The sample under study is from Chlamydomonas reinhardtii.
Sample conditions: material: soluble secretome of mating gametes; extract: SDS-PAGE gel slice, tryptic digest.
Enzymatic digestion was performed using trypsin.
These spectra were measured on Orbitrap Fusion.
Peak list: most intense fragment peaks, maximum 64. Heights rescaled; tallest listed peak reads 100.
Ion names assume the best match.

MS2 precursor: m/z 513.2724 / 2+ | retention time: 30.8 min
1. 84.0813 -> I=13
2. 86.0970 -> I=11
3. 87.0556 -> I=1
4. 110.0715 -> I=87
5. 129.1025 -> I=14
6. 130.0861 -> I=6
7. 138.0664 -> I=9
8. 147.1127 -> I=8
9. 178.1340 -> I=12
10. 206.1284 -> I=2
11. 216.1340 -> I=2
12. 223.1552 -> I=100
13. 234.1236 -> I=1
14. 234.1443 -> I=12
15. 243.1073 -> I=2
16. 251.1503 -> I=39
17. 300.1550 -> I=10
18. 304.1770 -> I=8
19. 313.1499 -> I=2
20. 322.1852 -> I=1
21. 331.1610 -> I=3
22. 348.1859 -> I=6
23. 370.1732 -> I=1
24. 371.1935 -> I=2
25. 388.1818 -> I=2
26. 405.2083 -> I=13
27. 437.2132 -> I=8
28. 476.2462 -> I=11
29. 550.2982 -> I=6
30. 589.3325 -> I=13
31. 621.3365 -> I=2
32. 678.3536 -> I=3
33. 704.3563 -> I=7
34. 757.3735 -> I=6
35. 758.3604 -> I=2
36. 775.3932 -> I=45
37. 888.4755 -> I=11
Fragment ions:
a2	223.16
imm H	110.07
y8	775.39
b2	251.15
y1-18	129.10
y4	405.21
y6	589.33
imm K-17	84.08
y2	234.14
y9	888.48
imm L/I	86.10
y5	476.25
int IAD	300.16
b3-18	304.18
y1	147.11
b4	437.21
y7	704.36
y3	348.19
y1-17	130.09
b5	550.30
b7	678.35
y3-17	331.16
b6	621.34
y4-17	388.18
y2-18	216.13
y8-17	758.36
int ADLA	371.19
int AGN	243.11
b3	322.19
imm N	87.06
Best hit: HIADLAGNSK
Chance of being right: 0.99
Cleavages seen: 9 of 9
Observed mass: 1024.530 Da